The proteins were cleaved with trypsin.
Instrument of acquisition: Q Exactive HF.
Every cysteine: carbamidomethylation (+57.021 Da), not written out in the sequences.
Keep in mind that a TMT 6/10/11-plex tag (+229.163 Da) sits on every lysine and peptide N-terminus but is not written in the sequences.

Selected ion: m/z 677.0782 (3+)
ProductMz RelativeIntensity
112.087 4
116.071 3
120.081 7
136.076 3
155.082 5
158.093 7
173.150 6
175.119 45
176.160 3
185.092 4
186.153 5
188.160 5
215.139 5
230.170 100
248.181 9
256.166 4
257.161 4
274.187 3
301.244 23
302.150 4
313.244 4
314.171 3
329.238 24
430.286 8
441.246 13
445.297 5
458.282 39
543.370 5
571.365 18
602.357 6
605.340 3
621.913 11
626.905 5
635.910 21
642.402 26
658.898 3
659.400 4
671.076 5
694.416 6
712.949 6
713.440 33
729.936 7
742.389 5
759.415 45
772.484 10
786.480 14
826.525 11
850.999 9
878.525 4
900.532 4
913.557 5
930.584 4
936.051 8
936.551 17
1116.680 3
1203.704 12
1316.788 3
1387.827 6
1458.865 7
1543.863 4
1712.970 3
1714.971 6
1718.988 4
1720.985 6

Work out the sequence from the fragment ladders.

The 3+ precursor ion, m/z 677.0782, has neutral mass 2028.213 Da.

The y ions, taken from the C-terminus, build up from water plus a proton (19.018):
y1 175.119: +156.101 = R
y2 274.187: +99.068 = V
y ion 605.340: +331.153 = an unread stretch
y ion 759.415: +154.075 = possibly G + P
y ion 1116.680: +357.265 = K(+229.16)
y ion 1203.704: +87.024 = S
y ion 1316.788: +113.084 = L/I
y ion 1387.827: +71.039 = A
y ion 1458.865: +71.038 = A
Whole peptide (MH+) minus the last y ion: 570.36 = an unread stretch

b series, N-terminal residue first, counted from a proton (1.007):
b1 329.238: +328.231 = V with the terminal +229.16
b2 458.282: +129.044 = E
b3 571.365: +113.083 = L/I
b4 642.402: +71.037 = A
b5 713.440: +71.038 = A
b6 826.525: +113.085 = L/I
b7 913.557: +87.032 = S

Combined: VELAALSK(154.075 Da)(331.153 Da)VR. These steps give only the mass of each gap. Any L could be I.

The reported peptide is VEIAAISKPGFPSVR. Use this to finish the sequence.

154.075 Da is PG, whose residues add up to 154.074.
331.153 Da is FPS, whose residues add up to 331.153.
Its calculated mass is 2028.214 Da, and the precursor gives 2028.213.

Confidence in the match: firm
Explained peaks: imm R-NH3 (112.087), imm F (120.081), int. PG (155.082), y1-NH3 (158.093), y1 (175.119), int. PS (185.092), cleaved tag (230.170), int. IAA (256.166), y2-NH3 (257.161), y2 (274.187), a1 (301.244), int. PGF (302.150), int. EIA (314.171), b1 (329.238), a2 (430.286), y4-NH3 (441.246), int. SK (445.297), b2 (458.282), a3 (543.370), b3 (571.365), y9++ (602.357), y5 (605.340), b8-H2O++ (626.905), b8++ (635.910), b4 (642.402), y10++ (658.898), y10++ M+1 (659.400), precursor-H2O+++ (671.076), y11++ (694.416), b10++ (712.949), b5 (713.440), y12++ (729.936), y7-NH3 (742.389), y7 (759.415), b11++ (786.480), b6 (826.525), y14++ (850.999), b13++ (878.525), b7 (913.557), y8 (1116.680), y9 (1203.704), y10 (1316.788), y11 (1387.827), y12 (1458.865)